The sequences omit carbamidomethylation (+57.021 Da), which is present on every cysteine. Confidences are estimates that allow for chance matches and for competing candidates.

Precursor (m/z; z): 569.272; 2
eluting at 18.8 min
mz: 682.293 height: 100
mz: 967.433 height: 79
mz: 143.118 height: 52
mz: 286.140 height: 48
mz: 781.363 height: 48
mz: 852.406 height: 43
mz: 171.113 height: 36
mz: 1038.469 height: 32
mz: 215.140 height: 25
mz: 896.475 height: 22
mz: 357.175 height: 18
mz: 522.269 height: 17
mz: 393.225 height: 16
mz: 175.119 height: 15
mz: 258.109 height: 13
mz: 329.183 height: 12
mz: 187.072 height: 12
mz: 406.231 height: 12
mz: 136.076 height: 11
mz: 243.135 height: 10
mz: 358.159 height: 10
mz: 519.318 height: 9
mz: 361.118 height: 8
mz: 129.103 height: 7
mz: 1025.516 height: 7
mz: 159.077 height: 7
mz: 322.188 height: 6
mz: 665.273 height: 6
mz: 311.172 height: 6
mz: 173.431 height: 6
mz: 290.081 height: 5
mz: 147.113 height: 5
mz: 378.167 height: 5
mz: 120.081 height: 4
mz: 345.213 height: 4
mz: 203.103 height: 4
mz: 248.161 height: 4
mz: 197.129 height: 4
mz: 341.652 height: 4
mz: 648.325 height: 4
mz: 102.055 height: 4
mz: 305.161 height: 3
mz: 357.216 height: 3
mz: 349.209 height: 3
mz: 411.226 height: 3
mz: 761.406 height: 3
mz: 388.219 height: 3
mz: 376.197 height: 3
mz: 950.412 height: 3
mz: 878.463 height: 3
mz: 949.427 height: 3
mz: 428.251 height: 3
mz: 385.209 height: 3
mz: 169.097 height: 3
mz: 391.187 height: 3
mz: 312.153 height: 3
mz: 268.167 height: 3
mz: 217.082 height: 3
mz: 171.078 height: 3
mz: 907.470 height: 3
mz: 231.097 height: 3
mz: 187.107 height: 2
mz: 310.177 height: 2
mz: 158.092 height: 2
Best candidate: VADAVCEAFR, very high
Modifications: only the fixed ones; Chemical formula: C48H76N14O16S; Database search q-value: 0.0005; Termini: one end was not made by the enzyme; Order not shown by the fragments: none
Ions assigned: y1 +R (175.119), y2 +F (322.188), y3 +A (393.225), y4 +E (522.269), y5 +C (682.293), y5²⁺ (341.652), y6 +V (781.363), y6²⁺ (391.187), y7 +A (852.406), y8 +D (967.433), y9 +A (1038.469), b2 +VA (171.113), b3 +D (286.140), b4 +A (357.175), y1-NH3 (158.092), y2-NH3 (305.161), y3-NH3 (376.197), y5-NH3 (665.273), y8-H2O (949.427), y8-NH3 (950.412), a2 (143.118), a4 (329.183), int AD-CO (159.077), int AD (187.072), int ADA (258.109), int CE (290.081), int CEA (361.118), immonium E (102.055), immonium F (120.081)

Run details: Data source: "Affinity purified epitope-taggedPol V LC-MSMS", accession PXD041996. This one is from Arabidopsis thaliana. For digestion, trypsin was used. Instrument: Q Exactive, HCD.